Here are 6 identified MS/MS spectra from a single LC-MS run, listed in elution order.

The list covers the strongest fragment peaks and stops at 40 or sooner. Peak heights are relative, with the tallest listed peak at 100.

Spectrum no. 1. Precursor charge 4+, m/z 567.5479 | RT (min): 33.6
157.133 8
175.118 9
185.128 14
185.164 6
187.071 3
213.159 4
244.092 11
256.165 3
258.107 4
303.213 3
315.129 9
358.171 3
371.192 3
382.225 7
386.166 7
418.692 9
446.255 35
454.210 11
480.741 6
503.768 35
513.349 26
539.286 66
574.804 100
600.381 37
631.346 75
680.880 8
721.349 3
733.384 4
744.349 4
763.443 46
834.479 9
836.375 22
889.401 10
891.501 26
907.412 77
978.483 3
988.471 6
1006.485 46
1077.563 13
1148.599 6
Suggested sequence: SGEKVYGDAVIAADGAYSPIKR
Confidence: high
Formula: C100H159N27O33
Share of listed intensity explained: 97%
Matched peaks:
  157.133 int. IA-CO
  175.118 y1
  185.128 int. IA
  185.164 int. VI-CO
  187.071 int. GE
  213.159 int. VI
  244.092 int. GDA
  256.165 int. IAA
  258.107 int. AAD
  303.213 y2
  315.129 int. AADG
  371.192 int. IAAD
  382.225 y6^2+
  418.692 b8^2+
  446.255 y8^2+
  454.210 b9^2+
  503.768 y9^2+
  513.349 y4
  539.286 y10^2+
  574.804 y11^2+
  600.381 y5
  631.346 y12^2+
  680.880 y13^2+
  721.349 b7
  744.349 b16-NH3^2+
  763.443 y6
  834.479 y7
  836.375 b8
  889.401 b9-H2O
  891.501 y8
  907.412 b9
  978.483 a10
  988.471 b10-H2O
  1006.485 b10
  1077.563 y10
  1148.599 y11

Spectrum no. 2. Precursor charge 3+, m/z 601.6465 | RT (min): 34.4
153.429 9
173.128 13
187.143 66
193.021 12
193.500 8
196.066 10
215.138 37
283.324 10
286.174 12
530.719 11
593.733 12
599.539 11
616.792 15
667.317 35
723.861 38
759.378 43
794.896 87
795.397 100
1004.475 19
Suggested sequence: TLAAITESAAVDEAERR
Confidence: fairly high
Formula: C74H127N23O29
Share of listed intensity explained: 79%
Matched peaks:
  187.143 a2
  215.138 b2
  286.174 b3
  616.792 y11^2+
  667.317 y12^2+
  723.861 y13^2+
  759.378 y14^2+
  794.896 y15^2+
  795.397 y15^2+ 13C

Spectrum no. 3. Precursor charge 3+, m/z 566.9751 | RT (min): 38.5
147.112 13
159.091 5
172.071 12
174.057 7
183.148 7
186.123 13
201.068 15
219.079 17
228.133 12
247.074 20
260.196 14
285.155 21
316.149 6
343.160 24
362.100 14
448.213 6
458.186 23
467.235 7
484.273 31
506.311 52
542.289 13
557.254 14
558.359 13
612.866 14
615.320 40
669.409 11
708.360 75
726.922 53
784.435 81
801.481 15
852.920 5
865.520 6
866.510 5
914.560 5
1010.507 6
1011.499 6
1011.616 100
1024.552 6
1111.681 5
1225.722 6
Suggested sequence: MDDINVPIKDQGIIK
Confidence: high
Formula: C74H127N19O24S
Share of listed intensity explained: 60%
Matched peaks:
  147.112 y1
  219.079 a2
  228.133 int. IN
  247.074 b2
  260.196 y2
  343.160 int. DIN
  362.100 b3
  458.186 int. DDIN
  506.311 y9^2+
  558.359 y5
  612.866 y11^2+
  669.409 y12^2+
  726.922 y13^2+
  784.435 y14^2+
  801.481 y7
  914.560 y8
  1011.616 y9

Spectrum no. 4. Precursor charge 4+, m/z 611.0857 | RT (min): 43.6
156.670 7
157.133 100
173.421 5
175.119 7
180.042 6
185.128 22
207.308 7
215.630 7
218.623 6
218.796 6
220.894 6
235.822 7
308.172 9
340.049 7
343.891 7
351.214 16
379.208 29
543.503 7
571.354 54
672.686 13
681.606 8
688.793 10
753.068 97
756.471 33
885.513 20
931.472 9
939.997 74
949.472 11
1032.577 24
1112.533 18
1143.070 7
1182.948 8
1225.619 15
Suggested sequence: AIAGIHPIDSGTYLFEGKPVTVR
Confidence: fairly high
Formula: C112H177N29O32
Share of listed intensity explained: 73%
Matched peaks:
  157.133 a2
  175.119 y1
  185.128 b2
  308.172 int. GIH
  379.208 int. AGIH
  571.354 y5
  672.686 y18^3+
  753.068 y21^3+
  756.471 y7
  885.513 y8
  939.997 y17^2+
  1032.577 y9

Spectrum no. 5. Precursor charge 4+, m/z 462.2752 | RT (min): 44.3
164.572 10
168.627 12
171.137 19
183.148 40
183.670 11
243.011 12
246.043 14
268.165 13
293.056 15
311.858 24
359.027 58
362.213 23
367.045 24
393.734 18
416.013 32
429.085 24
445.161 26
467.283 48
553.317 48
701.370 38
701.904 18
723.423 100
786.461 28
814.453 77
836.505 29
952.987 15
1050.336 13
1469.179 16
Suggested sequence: TQRAPFLVPLGIGAHLR
Confidence: fairly high
Formula: C85H140N26O20
Share of listed intensity explained: 53%
Matched peaks:
  268.165 int. PLG
  311.858 y9^3+
  362.213 y7^2+
  467.283 y9^2+
  553.317 y5
  701.370 b6
  723.423 y7
  786.461 a7
  814.453 b7
  836.505 y8

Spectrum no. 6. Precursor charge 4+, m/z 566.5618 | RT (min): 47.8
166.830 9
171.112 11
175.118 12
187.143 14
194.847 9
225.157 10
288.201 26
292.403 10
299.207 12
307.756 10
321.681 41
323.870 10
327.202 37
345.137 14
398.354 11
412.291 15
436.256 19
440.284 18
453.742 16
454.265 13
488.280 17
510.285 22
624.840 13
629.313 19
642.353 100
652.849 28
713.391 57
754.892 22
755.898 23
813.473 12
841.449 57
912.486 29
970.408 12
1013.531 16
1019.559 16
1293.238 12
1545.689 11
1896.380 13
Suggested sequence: TLRPHAETLIDGFGIPEQLR
Confidence: fairly high
Formula: C101H163N29O30
Share of listed intensity explained: 37%
Matched peaks:
  175.118 y1
  187.143 a2
  288.201 y2
  321.681 y5^2+
  453.742 b8^2+
  510.285 b9^2+
  642.353 y5
  652.849 b12^2+
  754.892 b14^2+
  1019.559 b9

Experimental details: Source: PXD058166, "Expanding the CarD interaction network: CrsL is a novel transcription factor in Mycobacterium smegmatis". The origin of the sample is Mycolicibacterium smegmatis. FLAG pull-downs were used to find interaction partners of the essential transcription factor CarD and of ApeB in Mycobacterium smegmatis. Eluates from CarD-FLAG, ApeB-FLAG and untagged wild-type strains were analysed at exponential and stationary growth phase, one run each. Anti-FLAG M2 resin immunoprecipitation from lysates, elution with 3x FLAG peptide, tryptic digestion; nanoLC on Acclaim PepMap100 50 cm column coupled to Orbitrap Fusion Lumos, label-free. Conditions of this sample: material: cells; genotype: wild type (untagged); time: stationary phase (24 h); medium: Middlebrook 7H9 with 0.2% glycerol and 0.05% Tween 80; extract: anti-FLAG immunoprecipitation eluate. Protein digestion was performed with trypsin. These are HCD spectra acquired on Orbitrap Fusion Lumos.